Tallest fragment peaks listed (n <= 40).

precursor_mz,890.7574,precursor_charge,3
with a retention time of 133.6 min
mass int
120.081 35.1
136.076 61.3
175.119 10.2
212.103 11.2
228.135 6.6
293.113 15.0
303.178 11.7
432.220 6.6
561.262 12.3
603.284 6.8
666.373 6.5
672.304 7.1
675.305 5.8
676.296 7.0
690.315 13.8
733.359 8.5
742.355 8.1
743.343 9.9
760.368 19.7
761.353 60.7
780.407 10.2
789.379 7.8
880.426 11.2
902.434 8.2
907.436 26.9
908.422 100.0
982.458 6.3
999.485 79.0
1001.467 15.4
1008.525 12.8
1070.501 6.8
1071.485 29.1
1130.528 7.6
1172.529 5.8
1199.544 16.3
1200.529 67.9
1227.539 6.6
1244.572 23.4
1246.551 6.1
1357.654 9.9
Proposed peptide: (tmt)-DQ(deam)Q(deam)SAFYEILNMPNLNEEQR
Probability: 95%
Other possibilities: none close
Chemical formula: C112[13C]4H177N28[15N]O41S; Calculated mass: 2669.2482 Da; Intensity explained: 82%; Organism: Staphylococcus aureus
Assigned peaks: {"F immonium": 120.081, "Y immonium": 136.076, "y1": 175.119, "internal-PN": 212.103, "internal-LN": 228.135, "internal-YE": 293.113, "y2": 303.178, "y3": 432.220, "y4": 561.262, "b3": 603.284, "b4-H2O": 672.304, "y5": 675.305, "b4": 690.315, "a5": 733.359, "b5-H2O": 743.343, "b5": 761.353, "a6": 880.426, "y7": 902.434, "b6": 908.422, "y8-NH3": 982.458, "y8": 999.485, "b7": 1071.485, "y9": 1130.528, "a8": 1172.529, "b8": 1200.529, "y10-NH3": 1227.539, "y10": 1244.572, "y11": 1357.654}

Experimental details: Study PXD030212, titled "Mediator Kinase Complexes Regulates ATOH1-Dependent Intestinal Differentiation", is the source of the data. The biological source of the sample is Mus musculus. Sample details: material: small intestinal organoids. The proteins were cleaved with trypsin. The instrument was Orbitrap Exploris 480.